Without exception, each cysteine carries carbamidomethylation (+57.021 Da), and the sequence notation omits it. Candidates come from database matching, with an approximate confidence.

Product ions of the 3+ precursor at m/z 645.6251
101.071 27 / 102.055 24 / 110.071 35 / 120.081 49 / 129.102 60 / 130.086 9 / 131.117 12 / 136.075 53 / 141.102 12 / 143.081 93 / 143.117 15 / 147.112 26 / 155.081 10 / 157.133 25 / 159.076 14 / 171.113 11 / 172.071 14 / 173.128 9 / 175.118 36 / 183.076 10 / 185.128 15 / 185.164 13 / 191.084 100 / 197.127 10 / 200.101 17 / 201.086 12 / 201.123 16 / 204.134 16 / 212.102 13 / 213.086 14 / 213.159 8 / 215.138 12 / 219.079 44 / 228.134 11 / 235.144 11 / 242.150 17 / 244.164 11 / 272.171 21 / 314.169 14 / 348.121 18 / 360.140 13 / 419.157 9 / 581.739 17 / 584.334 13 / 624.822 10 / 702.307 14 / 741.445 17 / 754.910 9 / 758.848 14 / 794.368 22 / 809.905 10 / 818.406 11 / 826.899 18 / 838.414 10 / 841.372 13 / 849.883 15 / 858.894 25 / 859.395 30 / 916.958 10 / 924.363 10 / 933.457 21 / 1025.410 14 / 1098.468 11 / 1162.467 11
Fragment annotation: [(101.071, "Imm-Q"), (102.055, "Imm-E"), (110.071, "Imm-H"), (175.118, "y1+"), (191.084, "a2+"), (219.079, "b2+"), (314.169, "internal-EAL"), (348.121, "b3+"), (419.157, "b4+"), (581.739, "y9++"), (702.307, "y11++"), (758.848, "y12++"), (794.368, "y13++"), (849.883, "y14-H2O++"), (858.894, "y14++"), (859.395, "y14++ 13C"), (924.363, "y7+"), (1025.410, "y8+"), (1098.468, "y9-CH4SO+"), (1162.467, "y9+")]
Rank 1: SMEALLQHTSEQEEM[Oxidation]R
Estimated confidence: 99%
Modifications: oxidation on M15 | Theoretical neutral mass: 1933.8510 Da | Precursor error: +1.3 ppm | Matched intensity: 38% | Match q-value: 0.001 | Neutral mass: 1933.853 Da | Cleavage: one end was not made by the enzyme | Order taken from the database: S1-M2, L6-Q7, S10-M15

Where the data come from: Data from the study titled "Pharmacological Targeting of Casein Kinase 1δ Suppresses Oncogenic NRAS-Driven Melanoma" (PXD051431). Organism(s): Homo sapiens. The study asks how oncogenic NRAS Q61 mutants are stabilised in melanoma and identifies CK1δ and the deubiquitinase USP46 as regulators. Tandem affinity purification coupled to mass spectrometry was used to find interactors of FLAG-S-tagged NRAS Q61R and USP46, compared with an empty vector control, in melanoma cells. Sample conditions: material: cells; treatment: bait: FLAG-S-USP46; extract: tandem affinity purification (anti-FLAG then S-protein). The digesting enzyme was trypsin. Acquisition details: instrument Q Exactive, fragmentation HCD.